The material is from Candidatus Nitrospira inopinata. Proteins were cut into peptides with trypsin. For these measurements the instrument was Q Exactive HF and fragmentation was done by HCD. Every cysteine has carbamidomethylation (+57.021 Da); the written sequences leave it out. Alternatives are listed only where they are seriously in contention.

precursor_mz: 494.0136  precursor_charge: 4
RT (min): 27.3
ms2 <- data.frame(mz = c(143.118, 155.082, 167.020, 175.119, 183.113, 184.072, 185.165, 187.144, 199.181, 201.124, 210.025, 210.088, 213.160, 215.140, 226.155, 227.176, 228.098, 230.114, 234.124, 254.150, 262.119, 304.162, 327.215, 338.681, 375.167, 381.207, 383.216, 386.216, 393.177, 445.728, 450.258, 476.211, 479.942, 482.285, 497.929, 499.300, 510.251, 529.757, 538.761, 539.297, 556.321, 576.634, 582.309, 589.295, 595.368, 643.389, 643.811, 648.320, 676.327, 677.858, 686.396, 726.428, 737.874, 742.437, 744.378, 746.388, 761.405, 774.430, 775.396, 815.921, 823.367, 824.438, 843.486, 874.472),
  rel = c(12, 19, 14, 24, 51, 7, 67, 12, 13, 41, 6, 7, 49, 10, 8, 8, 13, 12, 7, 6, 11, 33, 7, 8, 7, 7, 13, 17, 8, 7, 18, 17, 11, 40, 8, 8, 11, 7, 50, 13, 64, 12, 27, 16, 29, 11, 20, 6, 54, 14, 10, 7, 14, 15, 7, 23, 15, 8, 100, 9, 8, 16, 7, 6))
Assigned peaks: 230.11 is y2+ +PN, 386.22 is y3+ +R, 499.30 is y4+ +I, 556.32 is y5+ +G, 726.43 is y7+ +GL, 677.86 is y12++, 746.39 is y13++ +H, 497.93 is y13+++, 824.44 is y15++ +GV, 582.31 is y16+++ +P, 737.87 is b14++, 539.30 is y5-NH3+, 815.92 is y15-NH3++, 643.81 is b12-H2O++, 201.12 is a2+, 254.15 is int(VPG), 327.22 is int(GIR)
Candidates:
#1 EVPGVHVRDEEGLGIRPN, 99%
Elemental formula: C84H137N27O28
Calculated monoisotopic mass: 1972.0126 Da
Precursor mass error: +6.4 ppm
Bonds covered: 9 of 17
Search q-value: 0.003
Cleavage: one end was not made by the enzyme
Residues whose order the peaks leave open: E1-V2, G4-V5, V7-E11, G12-L13, P17-N18